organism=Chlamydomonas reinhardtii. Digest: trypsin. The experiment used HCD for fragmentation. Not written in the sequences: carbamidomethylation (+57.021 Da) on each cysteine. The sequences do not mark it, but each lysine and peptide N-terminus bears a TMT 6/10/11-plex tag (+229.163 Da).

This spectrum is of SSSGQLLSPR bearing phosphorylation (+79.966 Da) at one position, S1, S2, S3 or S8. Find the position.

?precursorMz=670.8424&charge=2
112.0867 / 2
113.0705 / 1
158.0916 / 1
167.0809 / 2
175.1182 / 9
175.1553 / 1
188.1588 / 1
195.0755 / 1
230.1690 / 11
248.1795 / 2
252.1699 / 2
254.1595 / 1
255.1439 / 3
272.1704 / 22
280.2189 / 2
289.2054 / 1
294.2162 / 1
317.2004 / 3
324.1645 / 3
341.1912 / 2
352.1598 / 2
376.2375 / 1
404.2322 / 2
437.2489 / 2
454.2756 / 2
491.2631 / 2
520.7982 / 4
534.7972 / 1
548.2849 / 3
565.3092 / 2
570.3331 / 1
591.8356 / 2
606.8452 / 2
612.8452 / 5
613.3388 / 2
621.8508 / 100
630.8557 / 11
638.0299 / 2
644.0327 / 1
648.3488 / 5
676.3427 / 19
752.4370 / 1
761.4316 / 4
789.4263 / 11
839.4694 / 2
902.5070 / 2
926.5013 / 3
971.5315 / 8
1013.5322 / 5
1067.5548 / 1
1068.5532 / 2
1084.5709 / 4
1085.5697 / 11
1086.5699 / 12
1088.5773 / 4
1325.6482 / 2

The modification is assigned to S8: SSSGQLLS[+79.9663]PR. There is a fit between b_4 at 548.2849, b_5 at 676.3427 and b_6 at 789.4263 and S8, and none between b_4 at 548.2849, b_5 at 676.3427 and b_6 at 789.4263 and S3. The fragment evidence, b_4 at 548.2849, b_5 at 676.3427 and b_6 at 789.4263, agrees with S8 but not with S2. Checked against b_1 at 317.2004, b_5 at 676.3427 and b_6 at 789.4263: S8 fits, no fit for S1.

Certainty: very high, 99%
Assignments: 112.09: imm R-17 | 158.09: y_1-17 | 175.12: y_1 | 230.17: intact tag | 254.16: y_2-18 | 255.14: y_2-17 | 272.17: y_2 | 289.21: a_1 | 317.20: b_1 | 324.16: y_5-18^2+ | 341.19: y_3-98 | 376.24: a_2 | 404.23: b_2 | 454.28: y_4-98 | 491.26: b_3 | 548.28: b_4 | 621.85: precursor-98^2+ | 648.35: a_5 | 676.34: b_5 | 752.44: y_7-98 | 761.43: a_6 | 789.43: b_6 | 839.47: y_8-98 | 902.51: b_7 | 926.50: y_9-98 | 971.53: b_8-98